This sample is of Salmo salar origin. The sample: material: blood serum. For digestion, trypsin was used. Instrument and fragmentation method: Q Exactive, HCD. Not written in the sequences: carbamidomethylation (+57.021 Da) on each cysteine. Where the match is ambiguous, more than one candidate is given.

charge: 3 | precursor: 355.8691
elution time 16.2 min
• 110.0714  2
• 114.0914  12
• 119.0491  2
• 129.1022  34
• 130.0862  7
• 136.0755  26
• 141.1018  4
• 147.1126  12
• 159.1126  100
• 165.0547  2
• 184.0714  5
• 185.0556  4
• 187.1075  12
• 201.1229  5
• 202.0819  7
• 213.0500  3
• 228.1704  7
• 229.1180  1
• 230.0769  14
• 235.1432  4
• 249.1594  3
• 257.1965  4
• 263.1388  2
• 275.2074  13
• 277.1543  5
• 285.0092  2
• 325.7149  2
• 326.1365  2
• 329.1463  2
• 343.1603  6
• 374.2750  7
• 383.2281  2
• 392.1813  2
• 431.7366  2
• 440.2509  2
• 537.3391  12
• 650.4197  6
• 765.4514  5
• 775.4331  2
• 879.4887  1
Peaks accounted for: {"147.1126": "y1 +K", "275.2074": "y2 +K", "374.2750": "y3 +V", "537.3391": "y4 +Y", "650.4197": "y5 +L", "325.7149": "y5²⁺", "765.4514": "y6 +D", "383.2281": "y6²⁺", "879.4887": "y7 +N", "440.2509": "y7²⁺", "187.1075": "b2 +SV", "129.1022": "y1-H2O", "130.0862": "y1-NH3", "257.1965": "y2-H2O", "431.7366": "y7-NH3²⁺", "159.1126": "a2", "201.1229": "int(DL-CO)", "202.0819": "int(ND-CO)", "228.1704": "int(VK)", "229.1180": "int(DL)", "230.0769": "int(ND)", "235.1432": "int(YV-CO)", "249.1594": "int(LY-CO)", "263.1388": "int(YV)", "277.1543": "int(LY)", "329.1463": "int(VND)", "343.1603": "int(NDL)", "392.1813": "int(DLY)", "136.0755": "imm. Y"}
Best match: SVNDLYVKK [0.99]
PTMs: none | Chemical formula: C48H80N12O15 | Intensity explained: 89% | Backbone bonds with an ion: 7 of 8 | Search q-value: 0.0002 | Precursor neutral mass: 1064.585 Da